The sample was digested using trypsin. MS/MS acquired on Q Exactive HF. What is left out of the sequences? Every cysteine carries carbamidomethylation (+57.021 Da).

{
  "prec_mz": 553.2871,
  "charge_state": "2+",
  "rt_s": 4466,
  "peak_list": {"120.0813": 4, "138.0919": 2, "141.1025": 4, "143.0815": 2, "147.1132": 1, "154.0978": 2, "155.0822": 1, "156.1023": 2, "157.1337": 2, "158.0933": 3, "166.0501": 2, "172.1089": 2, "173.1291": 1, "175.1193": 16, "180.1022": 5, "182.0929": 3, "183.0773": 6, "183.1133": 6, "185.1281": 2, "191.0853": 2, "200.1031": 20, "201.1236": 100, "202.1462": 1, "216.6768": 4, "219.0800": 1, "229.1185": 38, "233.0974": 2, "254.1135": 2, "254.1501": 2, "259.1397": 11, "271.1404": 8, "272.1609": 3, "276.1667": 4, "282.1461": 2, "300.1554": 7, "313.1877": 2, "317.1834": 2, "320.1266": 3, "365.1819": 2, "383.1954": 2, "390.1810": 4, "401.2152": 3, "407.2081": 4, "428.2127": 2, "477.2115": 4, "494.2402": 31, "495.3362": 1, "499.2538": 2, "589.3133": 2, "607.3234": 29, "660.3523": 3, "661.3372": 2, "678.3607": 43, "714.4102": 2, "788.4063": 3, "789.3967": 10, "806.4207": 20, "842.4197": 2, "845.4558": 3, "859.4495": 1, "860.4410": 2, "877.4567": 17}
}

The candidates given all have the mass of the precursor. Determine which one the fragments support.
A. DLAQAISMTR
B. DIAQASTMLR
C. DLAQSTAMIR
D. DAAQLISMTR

Choose A, DLAQAISMTR. Count of matched b and y ions: 12 for A, 9 for B, 7 for C and 6 for D.

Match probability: 99%
Fragment ions:
ion	m/z
LA-CO internal	157.1337
y1-NH3	158.0933
AQ-CO internal	172.1089
y1	175.1193
LA internal	185.1281
SM-CO internal	191.0853
AQ internal	200.1031
a2	201.1236
SM internal	219.0800
b2	229.1185
MT internal	233.0974
y2-NH3	259.1397
AQA internal	271.1404
a3	272.1609
y2	276.1667
b3-H2O	282.1461
b3	300.1554
LAQ internal	313.1877
SMT internal	320.1266
y3-NH3	390.1810
y3	407.2081
b4	428.2127
y4-NH3	477.2115
y4	494.2402
b5	499.2538
y5-H2O	589.3133
y5	607.3234
y6-H2O	660.3523
y6-NH3	661.3372
y6	678.3607
y7-H2O	788.4063
y7-NH3	789.3967
y7	806.4207
y8-H2O	859.4495
y8	877.4567